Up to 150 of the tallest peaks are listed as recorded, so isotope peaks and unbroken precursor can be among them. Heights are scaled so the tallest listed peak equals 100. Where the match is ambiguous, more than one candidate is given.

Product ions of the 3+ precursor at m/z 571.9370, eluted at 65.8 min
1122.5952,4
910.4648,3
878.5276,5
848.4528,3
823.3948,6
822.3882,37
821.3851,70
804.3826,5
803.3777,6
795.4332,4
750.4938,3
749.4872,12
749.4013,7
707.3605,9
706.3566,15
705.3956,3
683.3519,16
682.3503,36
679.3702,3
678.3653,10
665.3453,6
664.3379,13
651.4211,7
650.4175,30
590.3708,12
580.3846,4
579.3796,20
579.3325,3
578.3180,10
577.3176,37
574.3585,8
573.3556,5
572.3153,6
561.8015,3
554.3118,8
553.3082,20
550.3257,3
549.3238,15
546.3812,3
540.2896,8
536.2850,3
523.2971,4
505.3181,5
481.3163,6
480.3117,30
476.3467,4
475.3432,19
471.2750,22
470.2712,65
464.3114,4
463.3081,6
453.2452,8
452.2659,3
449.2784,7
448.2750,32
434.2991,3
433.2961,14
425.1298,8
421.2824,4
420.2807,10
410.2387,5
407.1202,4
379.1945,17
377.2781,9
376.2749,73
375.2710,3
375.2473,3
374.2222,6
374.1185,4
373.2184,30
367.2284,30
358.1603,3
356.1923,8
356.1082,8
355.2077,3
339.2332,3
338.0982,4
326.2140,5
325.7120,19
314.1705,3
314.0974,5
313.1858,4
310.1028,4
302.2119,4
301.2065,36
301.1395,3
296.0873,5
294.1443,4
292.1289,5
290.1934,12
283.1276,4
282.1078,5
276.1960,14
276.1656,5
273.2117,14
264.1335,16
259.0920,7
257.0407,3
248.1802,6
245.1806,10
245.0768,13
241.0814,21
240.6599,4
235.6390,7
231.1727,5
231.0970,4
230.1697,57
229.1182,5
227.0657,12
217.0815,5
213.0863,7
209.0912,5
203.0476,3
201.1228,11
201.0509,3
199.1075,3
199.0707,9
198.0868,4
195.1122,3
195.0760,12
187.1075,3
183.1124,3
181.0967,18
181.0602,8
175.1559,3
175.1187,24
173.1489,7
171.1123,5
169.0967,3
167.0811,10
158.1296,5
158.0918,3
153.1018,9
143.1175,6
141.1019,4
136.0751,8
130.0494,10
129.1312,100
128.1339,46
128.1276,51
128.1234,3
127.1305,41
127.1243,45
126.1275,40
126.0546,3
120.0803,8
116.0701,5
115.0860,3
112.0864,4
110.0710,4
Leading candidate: (+229.16)-AFEEDIET(+79.97)PPTR 99%
Explained intensity: 56% | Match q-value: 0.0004 | Protein's organism: Homo sapiens | Precursor neutral mass: 1712.789 Da
Peak annotations:
175.1187  y1
276.1656  y2
373.2184  y3
470.2712  y4
235.6390  y4^2
301.2065  b1
448.2750  b2
577.3176  b3
706.3566  b4
821.3851  b5
158.0918  y1-17
355.2077  y3-18
356.1923  y3-17
453.2452  y4-17
553.3082  y5-98
682.3503  y6-98
795.4332  y7-98
910.4648  y8-98
803.3777  b5-18
273.2117  a1
420.2807  a2
549.3238  a3
678.3653  a4
356.1082  internal EED-18
358.1603  internal EDI
374.1185  internal EED
112.0864  imm R-17
120.0803  imm F
230.1697  cleaved tag
126.1275  reporter
127.1243  reporter
127.1305  reporter
128.1234  reporter
128.1276  reporter
128.1339  reporter
129.1312  reporter
231.1727  cleaved tag+i
302.2119  b1+i
374.2222  y3+i
421.2824  a2+i
449.2784  b2+i
471.2750  y4+i
550.3257  a3+i
554.3118  y5-98+i
578.3180  b3+i
679.3702  a4+i
683.3519  y6-98+i
707.3605  b4+i
804.3826  b5-18+i
822.3882  b5+i
823.3948  b5+2i

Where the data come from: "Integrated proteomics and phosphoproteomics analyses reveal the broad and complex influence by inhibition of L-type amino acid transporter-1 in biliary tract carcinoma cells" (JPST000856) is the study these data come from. Source species: Homo sapiens. The digestion used trypsin. Data acquired on Q Exactive.